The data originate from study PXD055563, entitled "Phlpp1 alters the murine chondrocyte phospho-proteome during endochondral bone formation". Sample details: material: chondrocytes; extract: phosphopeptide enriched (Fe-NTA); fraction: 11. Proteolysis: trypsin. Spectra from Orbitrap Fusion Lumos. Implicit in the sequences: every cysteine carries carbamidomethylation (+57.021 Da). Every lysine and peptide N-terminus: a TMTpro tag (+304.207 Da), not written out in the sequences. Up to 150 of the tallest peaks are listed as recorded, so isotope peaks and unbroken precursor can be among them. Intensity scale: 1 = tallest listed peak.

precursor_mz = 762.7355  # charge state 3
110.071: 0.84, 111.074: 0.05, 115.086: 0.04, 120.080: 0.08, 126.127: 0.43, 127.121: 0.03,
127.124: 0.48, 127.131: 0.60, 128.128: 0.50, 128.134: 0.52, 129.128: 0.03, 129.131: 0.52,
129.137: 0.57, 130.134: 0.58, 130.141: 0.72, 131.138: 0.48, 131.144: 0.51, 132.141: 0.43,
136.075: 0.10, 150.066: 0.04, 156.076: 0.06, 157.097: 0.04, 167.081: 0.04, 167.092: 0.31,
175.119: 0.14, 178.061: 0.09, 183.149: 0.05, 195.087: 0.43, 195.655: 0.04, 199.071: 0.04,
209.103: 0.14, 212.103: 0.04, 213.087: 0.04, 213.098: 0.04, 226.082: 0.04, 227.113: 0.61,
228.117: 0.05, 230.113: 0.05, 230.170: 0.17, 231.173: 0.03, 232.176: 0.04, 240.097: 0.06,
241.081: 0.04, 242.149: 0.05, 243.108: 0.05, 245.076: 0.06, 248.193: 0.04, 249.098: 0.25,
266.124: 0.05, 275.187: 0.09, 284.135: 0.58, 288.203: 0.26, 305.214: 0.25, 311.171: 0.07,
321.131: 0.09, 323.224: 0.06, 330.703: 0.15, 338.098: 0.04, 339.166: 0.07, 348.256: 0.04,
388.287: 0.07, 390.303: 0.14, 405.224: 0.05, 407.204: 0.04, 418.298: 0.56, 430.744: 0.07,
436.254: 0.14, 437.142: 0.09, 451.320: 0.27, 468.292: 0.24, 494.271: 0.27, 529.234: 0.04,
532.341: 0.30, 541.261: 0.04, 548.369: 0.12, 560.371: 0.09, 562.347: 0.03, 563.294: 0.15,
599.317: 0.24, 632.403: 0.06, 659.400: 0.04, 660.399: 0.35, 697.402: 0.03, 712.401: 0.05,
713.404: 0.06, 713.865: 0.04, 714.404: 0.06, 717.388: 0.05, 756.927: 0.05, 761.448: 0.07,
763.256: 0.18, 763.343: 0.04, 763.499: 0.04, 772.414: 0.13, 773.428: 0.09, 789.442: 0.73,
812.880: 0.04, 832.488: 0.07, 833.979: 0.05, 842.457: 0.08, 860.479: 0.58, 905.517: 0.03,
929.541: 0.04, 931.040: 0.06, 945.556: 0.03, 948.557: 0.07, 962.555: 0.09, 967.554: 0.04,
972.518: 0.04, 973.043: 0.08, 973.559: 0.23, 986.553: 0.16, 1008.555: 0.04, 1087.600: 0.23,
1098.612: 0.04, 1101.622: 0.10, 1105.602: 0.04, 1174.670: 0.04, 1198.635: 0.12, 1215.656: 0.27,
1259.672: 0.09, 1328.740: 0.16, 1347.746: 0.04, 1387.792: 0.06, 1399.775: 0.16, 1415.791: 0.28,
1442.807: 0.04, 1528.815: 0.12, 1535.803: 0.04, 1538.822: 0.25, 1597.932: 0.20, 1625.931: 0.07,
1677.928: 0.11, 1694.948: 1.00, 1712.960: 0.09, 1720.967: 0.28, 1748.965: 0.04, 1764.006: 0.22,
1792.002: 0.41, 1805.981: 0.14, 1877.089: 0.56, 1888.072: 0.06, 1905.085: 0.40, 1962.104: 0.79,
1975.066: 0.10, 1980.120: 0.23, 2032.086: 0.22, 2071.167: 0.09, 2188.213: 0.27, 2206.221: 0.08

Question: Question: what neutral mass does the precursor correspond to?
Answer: Take the m/z, subtract 1.00728, multiply what remains by 3, and you get 2285.185 Da.

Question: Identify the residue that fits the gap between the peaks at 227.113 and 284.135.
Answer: A difference of 57.022 is observed; it matches glycine (G), residue mass 57.021.

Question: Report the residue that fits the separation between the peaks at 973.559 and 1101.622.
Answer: The gap comes to 128.063. The residue that fits is glutamine (Q), residue mass 128.059.

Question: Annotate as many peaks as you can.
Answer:
mz,ion
1694.948,b13-H3PO4
110.071,imm. H
1962.104,b16-H3PO4
789.442,b4
130.141,reporter
227.113,y2
127.131,reporter
284.135,y3
130.134,reporter
860.479,b5
129.137,reporter
418.298,b1
129.131,reporter
128.134,reporter
131.144,reporter
128.128,reporter
131.138,reporter
127.124,reporter
126.127,reporter
132.141,reporter
195.087,internal-GH
1792.002,b14-H3PO4
1905.085,b15-H3PO4
660.399,b3
167.092,internal-GH-CO
532.341,b2
1415.791,b10
1215.656,y12-H3PO4
494.271,y5
305.214,tag ion
973.559,b6
1087.600,y11-H3PO4
1597.932,a12
1328.740,y13-H3PO4
986.553,y10-H3PO4
1399.775,y14-H3PO4
563.294,y6-H3PO4
390.303,a1
209.103,y2-H2O
772.414,b4-NH3
1528.815,y15-H3PO4
1101.622,b7
773.428,y8-H3PO4
1625.931,b12
832.488,a5
761.448,a4
1387.792,a10
632.403,a3
266.124,y3-H2O
243.108,internal-NQ
228.117,y2 M+1
405.224,internal-PIGH
756.927,b11^2
242.149,internal-LQ
111.074,imm. H M+1
230.113,internal-QT
713.865,y13^2
212.103,internal-QT-H2O
127.121,reporter
129.128,reporter

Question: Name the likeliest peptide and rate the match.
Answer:
#1 LNQEALQTGRPLS[Phospho]PIGHA | very high, 99%

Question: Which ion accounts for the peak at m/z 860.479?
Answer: The peak at m/z 860.479 is the ion b5, which here means the first 5 residues (LNQEA), charge 1+.

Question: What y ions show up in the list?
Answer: y2, y3, y5 and y13.

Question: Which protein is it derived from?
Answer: Synaptopodin (Synpo, Q8CC35), residues 190 to 207.

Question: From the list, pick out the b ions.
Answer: b1, b2, b3, b4, b5, b6, b7, b10, b11 and b12.